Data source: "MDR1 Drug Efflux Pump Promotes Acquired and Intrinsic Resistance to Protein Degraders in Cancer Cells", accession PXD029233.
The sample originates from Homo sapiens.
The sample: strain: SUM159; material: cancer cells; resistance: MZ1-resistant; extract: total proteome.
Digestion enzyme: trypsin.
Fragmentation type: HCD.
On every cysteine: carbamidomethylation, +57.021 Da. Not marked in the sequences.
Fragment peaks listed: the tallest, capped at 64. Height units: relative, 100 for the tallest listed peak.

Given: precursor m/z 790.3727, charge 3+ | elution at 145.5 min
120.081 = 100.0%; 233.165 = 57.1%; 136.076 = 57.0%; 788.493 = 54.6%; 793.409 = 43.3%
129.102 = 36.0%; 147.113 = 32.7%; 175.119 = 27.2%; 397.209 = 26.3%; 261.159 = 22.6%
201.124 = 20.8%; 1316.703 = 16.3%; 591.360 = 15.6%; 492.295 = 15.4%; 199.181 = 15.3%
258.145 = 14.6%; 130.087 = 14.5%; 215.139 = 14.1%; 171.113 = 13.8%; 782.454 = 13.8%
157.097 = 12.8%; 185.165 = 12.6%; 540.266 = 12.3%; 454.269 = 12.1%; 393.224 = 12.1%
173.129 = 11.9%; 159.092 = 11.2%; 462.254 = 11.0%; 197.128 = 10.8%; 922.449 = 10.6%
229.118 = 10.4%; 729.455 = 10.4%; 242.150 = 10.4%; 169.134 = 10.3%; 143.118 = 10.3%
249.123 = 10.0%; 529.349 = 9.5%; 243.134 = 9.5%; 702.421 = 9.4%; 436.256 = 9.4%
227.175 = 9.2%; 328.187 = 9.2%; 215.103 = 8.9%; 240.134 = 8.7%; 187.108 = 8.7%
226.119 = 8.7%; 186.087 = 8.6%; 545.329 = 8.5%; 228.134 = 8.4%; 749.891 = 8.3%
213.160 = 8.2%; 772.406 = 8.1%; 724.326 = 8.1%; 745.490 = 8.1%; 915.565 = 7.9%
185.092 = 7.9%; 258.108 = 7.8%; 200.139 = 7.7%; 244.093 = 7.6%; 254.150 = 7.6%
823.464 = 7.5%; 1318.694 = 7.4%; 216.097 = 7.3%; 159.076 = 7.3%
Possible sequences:
* (carb)-VIHVVTSEM(ox)DNYEPGVYTEK: 30%
Precursor neutral mass: 2368.096 Da
Annotation:
120.081 = 100.0% (unassigned); 233.165 = 57.1% (unassigned); 136.076 = 57.0% (immonium Y); 788.493 = 54.6% (unassigned); 793.409 = 43.3% (y7)
129.102 = 36.0% (y1-H2O); 147.113 = 32.7% (y1); 175.119 = 27.2% (unassigned); 397.209 = 26.3% (y7^2); 261.159 = 22.6% (unassigned)
201.124 = 20.8% (unassigned); 1316.703 = 16.3% (unassigned); 591.360 = 15.6% (b5); 492.295 = 15.4% (b4); 199.181 = 15.3% (unassigned)
258.145 = 14.6% (y2-H2O); 130.087 = 14.5% (y1-NH3); 215.139 = 14.1% (unassigned); 171.113 = 13.8% (unassigned); 782.454 = 13.8% (unassigned)
157.097 = 12.8% (unassigned); 185.165 = 12.6% (unassigned); 540.266 = 12.3% (y4); 454.269 = 12.1% (unassigned); 393.224 = 12.1% (b3)
173.129 = 11.9% (unassigned); 159.092 = 11.2% (unassigned); 462.254 = 11.0% (unassigned); 197.128 = 10.8% (unassigned); 922.449 = 10.6% (y8)
229.118 = 10.4% (unassigned); 729.455 = 10.4% (unassigned); 242.150 = 10.4% (unassigned); 169.134 = 10.3% (unassigned); 143.118 = 10.3% (unassigned)
249.123 = 10.0% (unassigned); 529.349 = 9.5% (unassigned); 243.134 = 9.5% (unassigned); 702.421 = 9.4% (unassigned); 436.256 = 9.4% (unassigned)
227.175 = 9.2% (unassigned); 328.187 = 9.2% (unassigned); 215.103 = 8.9% (unassigned); 240.134 = 8.7% (unassigned); 187.108 = 8.7% (unassigned)
226.119 = 8.7% (unassigned); 186.087 = 8.6% (unassigned); 545.329 = 8.5% (unassigned); 228.134 = 8.4% (unassigned); 749.891 = 8.3% (unassigned)
213.160 = 8.2% (unassigned); 772.406 = 8.1% (unassigned); 724.326 = 8.1% (b12^2); 745.490 = 8.1% (unassigned); 915.565 = 7.9% (unassigned)
185.092 = 7.9% (unassigned); 258.108 = 7.8% (unassigned); 200.139 = 7.7% (unassigned); 244.093 = 7.6% (unassigned); 254.150 = 7.6% (internal PGV)
823.464 = 7.5% (unassigned); 1318.694 = 7.4% (unassigned); 216.097 = 7.3% (unassigned); 159.076 = 7.3% (unassigned)